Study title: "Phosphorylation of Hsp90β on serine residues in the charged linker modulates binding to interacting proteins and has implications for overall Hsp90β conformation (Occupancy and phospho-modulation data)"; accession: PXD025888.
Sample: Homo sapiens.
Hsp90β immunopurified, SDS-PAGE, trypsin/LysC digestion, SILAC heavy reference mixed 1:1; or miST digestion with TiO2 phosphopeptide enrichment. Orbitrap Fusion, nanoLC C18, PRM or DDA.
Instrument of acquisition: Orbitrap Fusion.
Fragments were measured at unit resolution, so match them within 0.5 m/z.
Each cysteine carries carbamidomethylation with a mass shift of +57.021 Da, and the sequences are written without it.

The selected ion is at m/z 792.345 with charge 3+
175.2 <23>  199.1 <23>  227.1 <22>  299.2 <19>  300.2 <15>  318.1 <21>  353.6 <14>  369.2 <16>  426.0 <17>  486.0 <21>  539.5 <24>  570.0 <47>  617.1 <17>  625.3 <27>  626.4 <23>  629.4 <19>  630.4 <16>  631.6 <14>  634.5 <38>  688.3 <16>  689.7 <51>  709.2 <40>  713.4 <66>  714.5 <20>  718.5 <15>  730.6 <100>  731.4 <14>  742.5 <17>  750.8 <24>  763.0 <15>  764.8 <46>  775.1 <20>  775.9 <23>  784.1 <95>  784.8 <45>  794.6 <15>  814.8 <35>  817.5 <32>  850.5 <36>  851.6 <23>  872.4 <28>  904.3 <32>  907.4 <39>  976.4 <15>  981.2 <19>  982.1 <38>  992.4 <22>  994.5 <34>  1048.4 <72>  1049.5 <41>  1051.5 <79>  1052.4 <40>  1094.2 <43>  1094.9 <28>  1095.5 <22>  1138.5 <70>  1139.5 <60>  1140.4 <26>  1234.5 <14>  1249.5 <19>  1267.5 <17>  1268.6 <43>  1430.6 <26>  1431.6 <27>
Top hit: STPESGDSDK[Label:13C(6)15N(2)]ESVGSSSTSNEGGR[Label:13C(6)15N(4)] [0.98]
Molecular formula: C77[13C]12H145N23[15N]6O46
Intensity explained: 24%
Organism: Homo sapiens
Residues the ladder does not order: S1-T2, P3-E4, G6-D9, K10-E11, S12-V13, G14-S15, S19-E21, G22-R24
What each peak is:
y3	299.2
y19^3	625.3
y6	629.4
y7	730.6
y15^2	750.8
y8	817.5
y9	904.3
y20^2	981.2
b10-H2O	994.5
y11	1048.4
y11 iso1	1049.5
y22^2	1094.2
y13	1234.5